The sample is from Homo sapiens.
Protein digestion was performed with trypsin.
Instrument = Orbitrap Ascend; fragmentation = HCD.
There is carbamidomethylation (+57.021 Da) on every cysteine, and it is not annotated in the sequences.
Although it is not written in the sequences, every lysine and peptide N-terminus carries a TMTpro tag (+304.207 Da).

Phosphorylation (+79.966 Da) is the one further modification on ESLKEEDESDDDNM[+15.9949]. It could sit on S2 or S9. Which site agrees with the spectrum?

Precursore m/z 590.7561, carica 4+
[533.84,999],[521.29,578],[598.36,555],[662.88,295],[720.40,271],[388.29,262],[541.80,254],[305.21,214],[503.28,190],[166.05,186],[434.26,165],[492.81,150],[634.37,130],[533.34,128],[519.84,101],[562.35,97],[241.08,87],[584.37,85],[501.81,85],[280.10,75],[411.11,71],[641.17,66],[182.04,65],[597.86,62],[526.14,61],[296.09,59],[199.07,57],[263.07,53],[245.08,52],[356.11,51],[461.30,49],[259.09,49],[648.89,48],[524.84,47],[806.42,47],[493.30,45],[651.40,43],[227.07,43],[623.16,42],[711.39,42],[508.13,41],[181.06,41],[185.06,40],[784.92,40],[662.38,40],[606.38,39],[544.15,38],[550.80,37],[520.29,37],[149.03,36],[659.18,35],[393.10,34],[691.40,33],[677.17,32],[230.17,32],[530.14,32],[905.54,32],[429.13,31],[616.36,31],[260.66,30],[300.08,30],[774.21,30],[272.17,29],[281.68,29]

It is S9, and not S2, that fits b2 at 521.29, b4^2 at 533.84 and b5^2 at 598.36. Site: S9. Peptide: ESLKEEDES[+79.9663]DDDNM[+15.9949].

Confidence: 0.99
Assignments:
b4^2 533.84
b2 521.29
b5^2 598.36
b6^2 662.88
b7^2 720.40
intact tag 305.21
b2-H2O 503.28
y1 166.05
b1 434.26
b3 634.37
int KE 562.35
int EE-H2O 241.08
y2 280.10
y2-NH3 263.07
int ED 245.08
int EE 259.09
b4-H2O^2 524.84
int KEED 806.42
a2 493.30
int ED-H2O 227.07
b7-H2O^2 711.39
b8^2 784.92
a3 606.38
int KEE 691.40
b3-H2O 616.36